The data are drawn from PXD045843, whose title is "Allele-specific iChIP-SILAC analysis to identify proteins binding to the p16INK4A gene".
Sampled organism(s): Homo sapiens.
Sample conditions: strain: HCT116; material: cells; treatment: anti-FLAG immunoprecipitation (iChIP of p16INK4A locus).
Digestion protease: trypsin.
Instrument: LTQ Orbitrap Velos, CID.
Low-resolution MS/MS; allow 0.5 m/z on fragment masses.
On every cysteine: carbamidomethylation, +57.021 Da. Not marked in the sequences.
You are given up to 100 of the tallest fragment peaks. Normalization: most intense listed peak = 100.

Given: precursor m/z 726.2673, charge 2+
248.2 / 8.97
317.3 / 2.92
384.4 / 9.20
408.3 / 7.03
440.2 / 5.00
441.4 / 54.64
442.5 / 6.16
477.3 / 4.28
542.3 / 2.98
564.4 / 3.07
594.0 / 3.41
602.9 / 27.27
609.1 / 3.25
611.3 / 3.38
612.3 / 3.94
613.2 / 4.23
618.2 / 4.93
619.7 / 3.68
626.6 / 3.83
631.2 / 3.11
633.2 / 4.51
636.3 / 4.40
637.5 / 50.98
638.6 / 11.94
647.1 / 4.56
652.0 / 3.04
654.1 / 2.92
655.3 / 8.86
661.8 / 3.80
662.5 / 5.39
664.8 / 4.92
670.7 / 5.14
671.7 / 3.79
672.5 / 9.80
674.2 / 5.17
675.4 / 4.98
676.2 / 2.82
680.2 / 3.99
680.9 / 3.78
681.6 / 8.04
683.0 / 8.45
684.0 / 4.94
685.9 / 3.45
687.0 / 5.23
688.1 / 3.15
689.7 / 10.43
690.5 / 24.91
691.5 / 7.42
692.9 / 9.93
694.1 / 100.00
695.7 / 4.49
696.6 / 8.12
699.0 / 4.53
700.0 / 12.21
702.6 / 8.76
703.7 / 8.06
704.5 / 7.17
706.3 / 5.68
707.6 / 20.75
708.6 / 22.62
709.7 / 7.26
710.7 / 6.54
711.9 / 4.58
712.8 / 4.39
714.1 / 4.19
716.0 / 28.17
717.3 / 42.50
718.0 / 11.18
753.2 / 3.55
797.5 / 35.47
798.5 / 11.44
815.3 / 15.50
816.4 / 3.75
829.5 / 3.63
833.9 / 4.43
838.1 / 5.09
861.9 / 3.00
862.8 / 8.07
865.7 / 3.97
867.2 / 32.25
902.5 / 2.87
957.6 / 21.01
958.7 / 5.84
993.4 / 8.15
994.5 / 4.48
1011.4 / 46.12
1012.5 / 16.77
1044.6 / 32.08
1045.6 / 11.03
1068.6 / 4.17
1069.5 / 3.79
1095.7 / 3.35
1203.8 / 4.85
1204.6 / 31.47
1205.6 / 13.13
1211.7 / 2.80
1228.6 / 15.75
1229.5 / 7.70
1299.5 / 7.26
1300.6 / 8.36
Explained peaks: y3 +CAK[Label:13C(6)] = 384.4, y4 +G = 441.4, y6 +PV = 637.5, y7 +C = 797.5, y8 +C = 957.6, y9 +S = 1044.6, y10 +C = 1204.6, y10²⁺ = 602.9, y11²⁺ +C = 683.0, b2 +SC = 248.2, b3 +C = 408.3, b5 +SC = 655.3, b6 +C = 815.3, b8 +PV = 1011.4, b9 +G = 1068.6, b10 +C = 1228.6, b11 +A = 1299.5, b4-H2O = 477.3, b8-H2O = 993.4, prec-H2O²⁺ = 717.3, y4 iso1 = 442.5, y6 iso1 = 638.6, y7 iso1 = 798.5, b6 iso1 = 816.4, y8 iso1 = 958.7, b8-H2O iso1 = 994.5, b8 iso1 = 1012.5, y9 iso1 = 1045.6, y10 iso1 = 1205.6, b10 iso1 = 1229.5
Candidate peptides:
1) SCCSCCPVGCAK[Label:13C(6)] (confident)
Mods: a heavy SILAC label on K12
Chemical formula: C46[13C]6H88N18O20S5
Mass error: -1.8 ppm
Explained intensity: 49%
Bonds covered: 10 of 11
Neutral mass: 1450.520 Da